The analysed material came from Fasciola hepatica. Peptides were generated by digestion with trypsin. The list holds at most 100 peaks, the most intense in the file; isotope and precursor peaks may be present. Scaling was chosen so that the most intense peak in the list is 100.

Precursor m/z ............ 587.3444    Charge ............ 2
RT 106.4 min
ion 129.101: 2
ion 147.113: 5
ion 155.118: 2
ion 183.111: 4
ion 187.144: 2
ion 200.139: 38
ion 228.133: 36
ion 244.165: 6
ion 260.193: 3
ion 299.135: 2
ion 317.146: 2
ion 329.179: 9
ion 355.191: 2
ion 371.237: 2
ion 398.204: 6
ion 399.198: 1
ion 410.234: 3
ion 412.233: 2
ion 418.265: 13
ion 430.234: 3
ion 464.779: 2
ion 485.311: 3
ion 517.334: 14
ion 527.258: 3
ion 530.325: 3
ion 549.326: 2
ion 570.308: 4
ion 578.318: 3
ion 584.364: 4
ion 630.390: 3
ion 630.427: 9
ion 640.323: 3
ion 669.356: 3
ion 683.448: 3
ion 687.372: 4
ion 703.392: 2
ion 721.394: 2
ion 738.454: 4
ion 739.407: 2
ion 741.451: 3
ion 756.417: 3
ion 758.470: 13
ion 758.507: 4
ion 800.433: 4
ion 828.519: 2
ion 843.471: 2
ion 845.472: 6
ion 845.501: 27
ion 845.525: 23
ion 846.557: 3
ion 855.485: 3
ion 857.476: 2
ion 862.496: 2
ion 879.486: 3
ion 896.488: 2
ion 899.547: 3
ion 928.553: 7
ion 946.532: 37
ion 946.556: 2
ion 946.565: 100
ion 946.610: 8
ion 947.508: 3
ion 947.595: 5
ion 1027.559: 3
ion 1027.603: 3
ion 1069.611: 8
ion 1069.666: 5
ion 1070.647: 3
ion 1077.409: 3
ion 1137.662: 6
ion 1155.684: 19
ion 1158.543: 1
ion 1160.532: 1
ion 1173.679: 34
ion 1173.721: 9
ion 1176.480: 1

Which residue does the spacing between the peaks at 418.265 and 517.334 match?
Peak-to-peak difference 99.069; matches valine (V), residue mass 99.068.

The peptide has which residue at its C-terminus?
Lysine [K].

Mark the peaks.
mz,ion
129.10,y1-H2O
147.11,y1
200.14,a2
228.13,b2
260.19,y2
299.14,internal TSQ-H2O
317.15,internal TSQ
329.18,b3
398.20,b4-H2O
418.27,y4
464.78,y9-H2O^2
517.33,y5
530.33,y10^2
630.43,y6
640.32,b6-NH3
739.41,b7-NH3
741.45,y7-NH3
756.42,b7
758.47,y7
843.47,b8
845.50,y8
896.49,b9-H2O
928.55,y9-H2O
946.56,y9
1027.56,b10
1173.68,parent

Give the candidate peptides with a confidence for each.
  NLTSQIVSALK | almost certain

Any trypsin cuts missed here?
No, none.

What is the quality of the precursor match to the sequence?
Calc. m/z 587.3455, error -1.9 ppm.

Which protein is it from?
non-specific serine/threonine protein kinase (D915_004013, A0A4E0RFD5), residues 279 to 289.